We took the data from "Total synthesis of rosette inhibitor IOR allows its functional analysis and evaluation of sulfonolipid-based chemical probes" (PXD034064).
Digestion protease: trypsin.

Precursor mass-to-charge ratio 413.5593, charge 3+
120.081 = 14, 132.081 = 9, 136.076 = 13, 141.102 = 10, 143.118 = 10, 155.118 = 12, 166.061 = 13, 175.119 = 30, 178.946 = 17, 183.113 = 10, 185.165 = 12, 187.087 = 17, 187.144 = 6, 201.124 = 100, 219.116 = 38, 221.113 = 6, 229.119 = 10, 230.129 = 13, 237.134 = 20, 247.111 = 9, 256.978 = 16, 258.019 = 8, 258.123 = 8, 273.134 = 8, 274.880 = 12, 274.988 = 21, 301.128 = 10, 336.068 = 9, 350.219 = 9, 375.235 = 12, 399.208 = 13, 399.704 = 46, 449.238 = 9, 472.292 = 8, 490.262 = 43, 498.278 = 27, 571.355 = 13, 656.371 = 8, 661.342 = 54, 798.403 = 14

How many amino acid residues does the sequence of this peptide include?
The peptide is 10 residues long.

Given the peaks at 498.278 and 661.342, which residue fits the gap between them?
The two peaks differ by 163.064; this matches tyrosine (Y), residue mass 163.063.

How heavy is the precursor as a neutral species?
Using (m/z − 1.00728) × 3, the mass is 1237.656 Da.

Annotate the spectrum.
[(175.12, "y1 +R"), (399.21, "y3 +SH"), (498.28, "y4 +V"), (661.34, "y5 +Y"), (798.40, "y6 +H"), (399.70, "y6++"), (449.24, "y7++ +V"), (229.12, "b2 +DL"), (201.12, "a2"), (237.13, "int. VH"), (273.13, "int. HY-CO"), (301.13, "int. HY"), (350.22, "int. IVH"), (136.08, "imm. Y")]

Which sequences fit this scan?
DLIVHYVSHR 0.99

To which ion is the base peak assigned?
The ion at m/z 201.124 is a2, corresponding to the first 2 residues (DL), charge 1+, minus CO.

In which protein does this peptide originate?
DNA gyrase subunit A (gyrA, A0A918UL04, Echinicola pacifica), residues 349 to 358.

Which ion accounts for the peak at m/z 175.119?
Identity of m/z 175.119: y1 - the last residue (R), charge 1+.

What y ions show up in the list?
y1, y3, y4, y5, y6 and y7.